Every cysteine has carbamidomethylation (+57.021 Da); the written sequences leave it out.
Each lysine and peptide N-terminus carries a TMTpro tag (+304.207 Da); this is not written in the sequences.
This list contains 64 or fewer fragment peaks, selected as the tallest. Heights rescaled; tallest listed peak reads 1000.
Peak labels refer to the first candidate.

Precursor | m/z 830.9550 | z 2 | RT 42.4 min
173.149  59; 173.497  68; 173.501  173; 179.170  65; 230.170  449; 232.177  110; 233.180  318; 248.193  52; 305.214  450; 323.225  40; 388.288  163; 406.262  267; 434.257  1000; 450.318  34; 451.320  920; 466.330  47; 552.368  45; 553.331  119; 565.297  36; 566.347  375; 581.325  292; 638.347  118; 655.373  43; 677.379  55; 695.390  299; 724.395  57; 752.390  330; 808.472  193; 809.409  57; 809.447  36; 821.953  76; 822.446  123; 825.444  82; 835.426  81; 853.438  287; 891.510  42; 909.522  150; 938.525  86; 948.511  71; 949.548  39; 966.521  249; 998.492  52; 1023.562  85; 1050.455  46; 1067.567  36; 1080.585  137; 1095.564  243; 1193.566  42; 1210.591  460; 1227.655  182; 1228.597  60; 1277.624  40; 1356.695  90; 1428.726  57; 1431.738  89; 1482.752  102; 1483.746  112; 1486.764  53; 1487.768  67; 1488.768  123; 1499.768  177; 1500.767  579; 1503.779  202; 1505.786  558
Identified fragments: cleaved tag 305.214 | a_1 406.262 | b_1 434.257 | y_1 451.320 | a_2 553.331 | y_2 566.347 | b_2 581.325 | b_3 638.347 | y_3-H2O 677.379 | y_3 695.390 | a_4 724.395 | b_4 752.390 | y_4 808.472 | precursor-H2O^2+ 821.953 | precursor-NH3^2+ 822.446 | a_5 825.444 | b_5-H2O 835.426 | b_5 853.438 | y_5-H2O 891.510 | y_5 909.522 | a_6 938.525 | b_6-H2O 948.511 | b_6 966.521 | y_6 1023.562 | a_7 1067.567 | y_7 1080.585 | b_7 1095.564 | b_8-NH3 1193.566 | b_8 1210.591 | y_8 1227.655
Peptide call: EFGNTLEDK, probability 99%
Modifications: only the fixed ones
Molecular formula: C61[13C]14H119N13[15N]4O24
Theoretical neutral mass: 1659.8965 Da
Error: -0.6 ppm
Bond coverage: 8 of 8
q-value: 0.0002
Protein match: Apolipoprotein C-I (Apoc1, P19939)
Location: 43-51
Measured neutral mass: 1659.895 Da

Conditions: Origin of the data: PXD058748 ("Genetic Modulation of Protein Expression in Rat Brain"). The analysed material came from Rattus norvegicus. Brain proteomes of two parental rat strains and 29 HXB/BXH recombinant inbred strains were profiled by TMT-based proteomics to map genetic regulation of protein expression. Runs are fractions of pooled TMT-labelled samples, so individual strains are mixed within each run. The digestion used trypsin. The fragmentation method was HCD, and the measurements were made on Orbitrap Fusion.